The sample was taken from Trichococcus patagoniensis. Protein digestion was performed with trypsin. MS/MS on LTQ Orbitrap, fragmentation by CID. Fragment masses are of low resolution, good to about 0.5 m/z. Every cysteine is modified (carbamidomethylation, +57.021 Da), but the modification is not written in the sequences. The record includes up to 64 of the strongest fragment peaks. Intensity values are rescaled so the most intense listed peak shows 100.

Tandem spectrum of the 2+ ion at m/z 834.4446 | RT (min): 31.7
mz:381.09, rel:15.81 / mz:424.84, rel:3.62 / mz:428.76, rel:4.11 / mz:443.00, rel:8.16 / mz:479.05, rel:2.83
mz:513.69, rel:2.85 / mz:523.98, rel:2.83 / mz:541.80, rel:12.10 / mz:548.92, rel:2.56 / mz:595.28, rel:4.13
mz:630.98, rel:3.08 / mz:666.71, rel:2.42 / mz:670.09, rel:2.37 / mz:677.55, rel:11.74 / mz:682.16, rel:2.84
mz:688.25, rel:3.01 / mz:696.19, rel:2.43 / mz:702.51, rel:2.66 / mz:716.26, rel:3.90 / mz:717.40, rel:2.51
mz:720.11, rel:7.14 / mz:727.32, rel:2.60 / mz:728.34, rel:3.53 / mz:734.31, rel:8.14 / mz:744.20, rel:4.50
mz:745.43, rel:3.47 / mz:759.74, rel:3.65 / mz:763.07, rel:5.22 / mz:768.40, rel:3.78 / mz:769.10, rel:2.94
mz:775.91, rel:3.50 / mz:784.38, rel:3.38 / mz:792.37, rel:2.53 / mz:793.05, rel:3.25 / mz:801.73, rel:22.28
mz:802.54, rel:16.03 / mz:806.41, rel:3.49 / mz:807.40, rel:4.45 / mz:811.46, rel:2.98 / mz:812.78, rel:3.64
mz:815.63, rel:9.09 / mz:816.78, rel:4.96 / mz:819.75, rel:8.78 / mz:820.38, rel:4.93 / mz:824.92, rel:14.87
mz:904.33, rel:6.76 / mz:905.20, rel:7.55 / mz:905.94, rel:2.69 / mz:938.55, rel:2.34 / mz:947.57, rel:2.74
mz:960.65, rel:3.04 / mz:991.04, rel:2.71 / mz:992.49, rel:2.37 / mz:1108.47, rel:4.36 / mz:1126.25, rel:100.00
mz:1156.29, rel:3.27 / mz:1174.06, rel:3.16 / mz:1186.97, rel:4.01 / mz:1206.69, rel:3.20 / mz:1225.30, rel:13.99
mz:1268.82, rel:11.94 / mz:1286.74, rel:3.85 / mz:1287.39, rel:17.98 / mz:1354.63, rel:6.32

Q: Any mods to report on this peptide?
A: No modifications to list.

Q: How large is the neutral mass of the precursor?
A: That works out to 1666.875 Da: (m/z − 1.00728) × 2.

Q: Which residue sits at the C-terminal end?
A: K, lysine.

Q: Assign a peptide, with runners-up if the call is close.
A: SLIEVPMSESTIPHK
Posterior probability: 99%

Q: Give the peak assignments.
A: [(381.09, "y3"), (595.28, "y5"), (682.16, "y6"), (1126.25, "y10"), (1225.30, "y11"), (677.55, "y12 2+"), (734.31, "y13 2+"), (443.00, "b4"), (1287.39, "b12"), (1108.47, "y10-H2O"), (523.98, "b5-H2O"), (1156.29, "b11-H2O")]

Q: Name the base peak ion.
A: You are looking at y10 at m/z 1126.25, which corresponds to the last 10 residues (PMSESTIPHK), charge 1+.

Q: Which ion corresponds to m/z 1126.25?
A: For m/z 1126.25, the assignment is y10: the last 10 residues (PMSESTIPHK), charge 1+.

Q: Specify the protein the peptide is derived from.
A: Small ribosomal subunit protein uS5 (rpsE, A0A2T5IP79), residues 70 to 84.